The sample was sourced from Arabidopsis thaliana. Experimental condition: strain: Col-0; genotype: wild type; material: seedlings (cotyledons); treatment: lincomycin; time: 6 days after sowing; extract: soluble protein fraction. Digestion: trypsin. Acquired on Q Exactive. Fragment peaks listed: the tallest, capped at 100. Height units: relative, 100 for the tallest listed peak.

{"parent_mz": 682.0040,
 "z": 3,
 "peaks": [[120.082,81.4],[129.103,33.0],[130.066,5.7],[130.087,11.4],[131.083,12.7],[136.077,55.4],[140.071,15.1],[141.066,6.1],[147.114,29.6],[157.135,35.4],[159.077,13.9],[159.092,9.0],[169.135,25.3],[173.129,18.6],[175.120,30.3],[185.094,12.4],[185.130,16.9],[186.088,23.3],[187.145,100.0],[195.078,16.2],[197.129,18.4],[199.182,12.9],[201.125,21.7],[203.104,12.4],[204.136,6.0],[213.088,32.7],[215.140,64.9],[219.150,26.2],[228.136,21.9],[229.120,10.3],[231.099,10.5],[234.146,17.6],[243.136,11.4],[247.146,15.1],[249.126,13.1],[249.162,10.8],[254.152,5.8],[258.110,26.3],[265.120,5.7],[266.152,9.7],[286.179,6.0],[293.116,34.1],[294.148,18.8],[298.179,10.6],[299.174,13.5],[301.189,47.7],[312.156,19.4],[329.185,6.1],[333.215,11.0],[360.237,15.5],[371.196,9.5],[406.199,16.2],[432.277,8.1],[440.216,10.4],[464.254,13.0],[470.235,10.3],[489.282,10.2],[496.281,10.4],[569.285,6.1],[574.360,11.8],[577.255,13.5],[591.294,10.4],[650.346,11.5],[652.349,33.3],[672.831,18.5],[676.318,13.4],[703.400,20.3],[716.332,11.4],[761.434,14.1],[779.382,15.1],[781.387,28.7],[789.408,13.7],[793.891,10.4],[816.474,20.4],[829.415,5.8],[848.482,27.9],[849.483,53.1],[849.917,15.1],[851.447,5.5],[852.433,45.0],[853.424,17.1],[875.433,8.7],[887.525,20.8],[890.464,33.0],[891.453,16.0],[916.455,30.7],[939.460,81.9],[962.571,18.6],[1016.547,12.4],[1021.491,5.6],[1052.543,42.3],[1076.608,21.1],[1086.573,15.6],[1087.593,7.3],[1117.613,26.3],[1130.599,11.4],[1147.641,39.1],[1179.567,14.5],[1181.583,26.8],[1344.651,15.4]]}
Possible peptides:
* ETVQELYELSAEYEGKR (0.99)
Precursor error: +5.1 ppm
Intensity explained: 27%
Bond coverage: 12 of 16
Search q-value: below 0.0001
Order not fixed by the main ion series: E1-T2, V3-Q4, E5-L6, G15-K16
Fragment ions:
y1	175.120
y3	360.237
y4	489.282
y5	652.349
y6	781.387
y7	852.433
y8	939.460
y8^2+	470.235
y9	1052.543
y10	1181.583
y10^2+	591.294
y11	1344.651
y11^2+	672.831
y13^2+	793.891
b2	231.099
b2-H2O	213.088
b3-H2O	312.156
b4-H2O	440.216
a2	203.104
int TVQ	329.185
int QEL	371.196
int ELY	406.199
imm(Y)	136.077